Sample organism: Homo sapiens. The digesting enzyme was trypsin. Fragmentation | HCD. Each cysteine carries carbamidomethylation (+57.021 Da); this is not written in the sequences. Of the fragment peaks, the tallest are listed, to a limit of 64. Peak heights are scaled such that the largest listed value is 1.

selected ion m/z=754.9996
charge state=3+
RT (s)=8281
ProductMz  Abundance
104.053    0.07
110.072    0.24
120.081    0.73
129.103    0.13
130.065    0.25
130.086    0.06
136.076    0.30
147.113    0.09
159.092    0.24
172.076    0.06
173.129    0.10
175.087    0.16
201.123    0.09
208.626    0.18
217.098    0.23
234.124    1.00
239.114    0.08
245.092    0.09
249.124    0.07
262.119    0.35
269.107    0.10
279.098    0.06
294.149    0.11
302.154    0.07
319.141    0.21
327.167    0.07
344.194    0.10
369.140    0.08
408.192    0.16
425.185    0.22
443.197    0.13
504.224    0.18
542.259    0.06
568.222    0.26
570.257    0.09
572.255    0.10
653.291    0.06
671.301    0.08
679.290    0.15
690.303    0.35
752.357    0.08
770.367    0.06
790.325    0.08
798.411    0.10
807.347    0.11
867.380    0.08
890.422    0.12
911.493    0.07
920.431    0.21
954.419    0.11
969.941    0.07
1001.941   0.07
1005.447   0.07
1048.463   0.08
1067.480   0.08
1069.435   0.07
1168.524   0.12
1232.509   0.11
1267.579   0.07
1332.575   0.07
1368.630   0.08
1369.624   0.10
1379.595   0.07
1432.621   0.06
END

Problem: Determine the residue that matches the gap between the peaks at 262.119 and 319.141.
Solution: Observed difference: 57.022. Matching residue: glycine (G). Residue mass: 57.021.

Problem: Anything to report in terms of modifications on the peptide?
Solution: Modified: yes (oxidation on M17).

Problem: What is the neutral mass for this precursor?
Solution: 2261.977 Da, from (m/z − 1.00728) × 3.

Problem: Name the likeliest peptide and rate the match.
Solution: {"NFGLMMHTVYDSIWCNM(+15.99)K": "99%"}

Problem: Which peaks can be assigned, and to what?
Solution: 234.124: a2, 120.081: F immonium, 690.303: y5-64, 262.119: b2, 136.076: Y immonium, 568.222: y4, 159.092: W immonium, 110.072: H immonium, 319.141: b3, 504.224: y4-64, 408.192: y3, 129.103: y1-18, 890.422: y7-64, 1232.509: y9, 954.419: y7, 294.149: y2, 173.129: internal-TV-28, 269.107: internal-MH, 1369.624: y11-64 isotope, 344.194: y3-64, 245.092: b2-17, 201.123: internal-TV, 147.113: y1, 369.140: y5-17^2, 239.114: internal-HT, 1368.630: y11-64, 867.380: y6, 1267.579: y10-64, 302.154: internal-GLM, 104.053: M immonium, 1005.447: y8-64, 130.086: y1-17, 1432.621: y11, 279.098: internal-YD

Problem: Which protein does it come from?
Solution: Mammaglobin-B (SCGB2A1, O75556), residues 76 to 93.

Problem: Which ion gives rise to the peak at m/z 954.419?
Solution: For m/z 954.419, the assignment is y7: the last 7 residues (SIWCNMK), charge 1+.